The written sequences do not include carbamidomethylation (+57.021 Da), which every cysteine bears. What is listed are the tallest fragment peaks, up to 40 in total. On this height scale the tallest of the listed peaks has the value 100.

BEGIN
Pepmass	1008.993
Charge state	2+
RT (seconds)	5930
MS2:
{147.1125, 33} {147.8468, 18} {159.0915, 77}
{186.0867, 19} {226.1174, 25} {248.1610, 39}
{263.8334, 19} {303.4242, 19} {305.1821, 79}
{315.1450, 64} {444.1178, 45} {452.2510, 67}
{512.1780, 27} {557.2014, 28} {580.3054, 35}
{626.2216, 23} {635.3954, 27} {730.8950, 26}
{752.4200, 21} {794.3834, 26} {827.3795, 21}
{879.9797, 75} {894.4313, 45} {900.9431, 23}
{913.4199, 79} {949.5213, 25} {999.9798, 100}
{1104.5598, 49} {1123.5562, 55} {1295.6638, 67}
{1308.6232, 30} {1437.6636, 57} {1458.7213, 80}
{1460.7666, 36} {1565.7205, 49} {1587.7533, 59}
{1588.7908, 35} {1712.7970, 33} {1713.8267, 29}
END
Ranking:
* CDAN[-17.0265]ISLRPIGQEQFGTK | about even
Precursor neutral mass: 2015.971 Da
Peak annotations:
m/z 999.9798: precursor-H2O++
m/z 913.4199: b8+
m/z 305.1821: y3+
m/z 452.2510: y4+
m/z 1437.6636: b13+
m/z 1123.5562: b10+
m/z 1104.5598: y10+
m/z 1565.7205: b14+
m/z 444.1178: b4+
m/z 894.4313: y8+
m/z 248.1610: y2+
m/z 1460.7666: y13+
m/z 580.3054: y5+
m/z 1712.7970: b15+
m/z 147.1125: y1+
m/z 1308.6232: b12+
m/z 557.2014: b5+
m/z 730.8950: y13++
m/z 626.2216: b6-H2O+
m/z 186.0867: GQ internal

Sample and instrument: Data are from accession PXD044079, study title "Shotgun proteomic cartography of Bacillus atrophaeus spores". The sample was sourced from Bacillus atrophaeus ATCC 9372. Sample conditions: strain: ATCC 9372; material: spores; extract: SDS-PAGE single band, trypsin digest. Protein cleavage by trypsin. MS instrument: Q Exactive HF.